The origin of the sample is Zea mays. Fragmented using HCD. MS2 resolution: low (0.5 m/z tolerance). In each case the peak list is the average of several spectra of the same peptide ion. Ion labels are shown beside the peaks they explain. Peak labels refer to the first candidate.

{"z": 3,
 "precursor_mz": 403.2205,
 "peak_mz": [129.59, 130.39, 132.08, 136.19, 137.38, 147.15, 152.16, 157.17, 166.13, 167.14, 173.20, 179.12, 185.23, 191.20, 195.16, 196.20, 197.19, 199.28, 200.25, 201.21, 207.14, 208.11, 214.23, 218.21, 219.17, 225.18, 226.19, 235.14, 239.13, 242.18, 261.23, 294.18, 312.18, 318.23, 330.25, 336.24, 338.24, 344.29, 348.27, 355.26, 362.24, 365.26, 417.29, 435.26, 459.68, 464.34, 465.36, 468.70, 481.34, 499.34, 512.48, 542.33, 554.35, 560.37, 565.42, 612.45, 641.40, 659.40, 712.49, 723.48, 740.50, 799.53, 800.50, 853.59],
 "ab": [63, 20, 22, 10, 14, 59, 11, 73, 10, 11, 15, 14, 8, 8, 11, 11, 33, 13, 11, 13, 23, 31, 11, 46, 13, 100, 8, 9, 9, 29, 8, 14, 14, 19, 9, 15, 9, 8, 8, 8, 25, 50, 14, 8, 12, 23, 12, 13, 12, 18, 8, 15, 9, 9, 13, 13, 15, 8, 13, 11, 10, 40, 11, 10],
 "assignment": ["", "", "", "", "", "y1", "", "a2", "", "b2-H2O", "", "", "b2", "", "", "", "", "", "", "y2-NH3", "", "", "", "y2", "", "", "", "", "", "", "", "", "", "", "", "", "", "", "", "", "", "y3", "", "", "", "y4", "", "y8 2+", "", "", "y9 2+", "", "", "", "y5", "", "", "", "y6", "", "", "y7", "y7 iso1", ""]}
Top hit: ALSHSFTVFAK
Est. probability: 99%
Matched intensity: 32%; Order taken from the database: A1-L2